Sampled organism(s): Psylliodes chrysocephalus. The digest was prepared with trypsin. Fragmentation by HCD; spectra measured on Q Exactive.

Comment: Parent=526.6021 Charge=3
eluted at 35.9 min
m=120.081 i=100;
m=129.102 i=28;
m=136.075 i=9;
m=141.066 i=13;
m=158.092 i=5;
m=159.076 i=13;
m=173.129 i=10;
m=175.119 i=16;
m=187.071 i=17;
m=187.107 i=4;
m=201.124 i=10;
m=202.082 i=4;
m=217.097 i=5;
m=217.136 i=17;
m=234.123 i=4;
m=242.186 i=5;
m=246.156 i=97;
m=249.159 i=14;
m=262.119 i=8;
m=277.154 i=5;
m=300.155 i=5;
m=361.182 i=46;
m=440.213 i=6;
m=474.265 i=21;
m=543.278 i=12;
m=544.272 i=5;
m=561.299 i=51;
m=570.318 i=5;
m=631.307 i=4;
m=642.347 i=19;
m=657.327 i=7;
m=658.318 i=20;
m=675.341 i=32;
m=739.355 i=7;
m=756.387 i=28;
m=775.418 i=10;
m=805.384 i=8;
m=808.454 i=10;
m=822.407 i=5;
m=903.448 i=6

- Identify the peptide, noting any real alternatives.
  ADIKDVNFNSLDAR
Probability correct: 99%

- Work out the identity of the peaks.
  120.081 is immonium F, 158.092 is y1-NH3, 159.076 is a2, 173.129 is SL-CO internal, 175.119 is y1, 187.071 is b2, 201.124 is SL internal, 202.082 is NS internal, 234.123 is NF-CO internal, 242.186 is IK internal, 246.156 is y2, 262.119 is NF internal, 300.155 is b3, 361.182 is y3, 474.265 is y4, 543.278 is b5, 544.272 is y5-NH3, 561.299 is y5, 631.307 is y11-NH3++, 642.347 is b6, 657.327 is y6-H2O, 658.318 is y6-NH3, 675.341 is y6, 739.355 is b7-NH3, 756.387 is b7, 805.384 is y7-NH3, 822.407 is y7, 903.448 is b8

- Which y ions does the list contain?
  y1, y2, y3, y4, y5, y6 and y7.

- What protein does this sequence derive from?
  Uncharacterized protein (PSYICH_LOCUS2143, A0A9P0CI49), residues 74 to 87.